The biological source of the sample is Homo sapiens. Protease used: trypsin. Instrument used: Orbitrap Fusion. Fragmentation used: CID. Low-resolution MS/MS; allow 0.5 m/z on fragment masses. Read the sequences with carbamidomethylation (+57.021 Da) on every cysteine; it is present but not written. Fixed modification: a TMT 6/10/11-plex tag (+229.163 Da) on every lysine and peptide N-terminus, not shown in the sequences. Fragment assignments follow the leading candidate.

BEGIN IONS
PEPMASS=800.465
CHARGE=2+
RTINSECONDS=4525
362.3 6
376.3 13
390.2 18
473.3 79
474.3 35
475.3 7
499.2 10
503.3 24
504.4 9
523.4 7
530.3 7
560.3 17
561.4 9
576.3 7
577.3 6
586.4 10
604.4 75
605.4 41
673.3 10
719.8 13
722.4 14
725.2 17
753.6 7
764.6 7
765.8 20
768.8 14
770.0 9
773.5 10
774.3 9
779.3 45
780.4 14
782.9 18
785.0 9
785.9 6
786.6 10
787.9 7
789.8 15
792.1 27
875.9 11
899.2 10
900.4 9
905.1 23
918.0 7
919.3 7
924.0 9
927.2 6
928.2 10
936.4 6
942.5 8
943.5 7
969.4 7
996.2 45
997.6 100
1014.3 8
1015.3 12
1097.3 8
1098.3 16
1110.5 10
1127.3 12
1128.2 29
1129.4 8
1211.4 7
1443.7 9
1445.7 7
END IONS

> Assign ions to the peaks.
362.3 = a1+, 376.3 = y1+, 390.2 = b1+, 473.3 = y2+, 474.3 = y2+ isotope, 503.3 = b2+, 504.4 = b2+ isotope, 576.3 = a3+, 586.4 = y3+, 604.4 = b3+, 673.3 = y4+ or a4+

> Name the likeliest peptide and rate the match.
CLTPPESIPK
Probability correct: 99%
Other candidates: nothing close

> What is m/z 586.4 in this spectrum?
m/z 586.4 is due to y3+, that is, the last 3 residues (IPK), charge 1+.

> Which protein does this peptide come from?
N-acetylgalactosamine-6-sulfatase (GALNS, P34059), residues 507 to 516.

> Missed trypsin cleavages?
No missed sites.